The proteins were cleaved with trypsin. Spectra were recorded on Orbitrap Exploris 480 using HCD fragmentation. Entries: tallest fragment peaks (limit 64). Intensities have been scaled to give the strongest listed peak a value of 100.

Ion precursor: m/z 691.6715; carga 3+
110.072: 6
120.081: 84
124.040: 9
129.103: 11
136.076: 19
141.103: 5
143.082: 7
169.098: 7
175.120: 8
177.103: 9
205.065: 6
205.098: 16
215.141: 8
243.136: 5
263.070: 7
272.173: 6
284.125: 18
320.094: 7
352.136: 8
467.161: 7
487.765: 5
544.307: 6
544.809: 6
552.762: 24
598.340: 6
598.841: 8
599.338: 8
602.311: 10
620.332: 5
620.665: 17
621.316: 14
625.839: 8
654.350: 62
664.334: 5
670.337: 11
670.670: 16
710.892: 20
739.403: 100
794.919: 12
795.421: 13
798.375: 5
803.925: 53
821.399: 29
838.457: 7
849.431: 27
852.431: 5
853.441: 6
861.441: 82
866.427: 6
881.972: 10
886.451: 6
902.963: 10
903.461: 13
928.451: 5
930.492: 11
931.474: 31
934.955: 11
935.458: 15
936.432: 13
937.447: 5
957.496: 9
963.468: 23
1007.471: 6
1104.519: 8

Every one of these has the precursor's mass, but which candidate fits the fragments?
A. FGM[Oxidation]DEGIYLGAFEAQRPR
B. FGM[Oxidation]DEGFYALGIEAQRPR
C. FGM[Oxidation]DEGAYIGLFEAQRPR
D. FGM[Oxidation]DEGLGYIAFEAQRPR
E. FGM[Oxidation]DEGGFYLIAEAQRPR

D
Counting the matched b and y ions gives 13 for A, 11 for B, 11 for C, 15 for D and 11 for E.

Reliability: 99%
Fragment matches: [(120.08, "imm. F"), (136.08, "imm. Y"), (175.12, "y1"), (177.10, "a2"), (205.07, "internal GM[Oxidation]"), (205.10, "b2"), (263.07, "internal M[Oxidation]D"), (272.17, "y2"), (320.09, "internal GM[Oxidation]D"), (352.14, "b3"), (467.16, "b4"), (487.77, "y8^2"), (544.31, "y9^2"), (544.81, "y9^2 M+1"), (625.84, "y10^2"), (654.35, "y11^2"), (670.34, "p-CH4SO^3"), (670.67, "p-CH4SO^3 M+1"), (710.89, "y12^2"), (739.40, "y13^2"), (794.92, "y14-H2O^2"), (795.42, "y14-H2O^2 M+1"), (803.93, "y14^2"), (852.43, "y15-H2O^2"), (861.44, "y15^2"), (886.45, "y7-NH3"), (902.96, "y16-CH4SO^2"), (903.46, "y16-CH4SO^2 M+1"), (931.47, "y17-CH4SO^2"), (934.96, "y16^2"), (935.46, "y16^2 M+1"), (957.50, "y8-NH3"), (963.47, "y17^2")]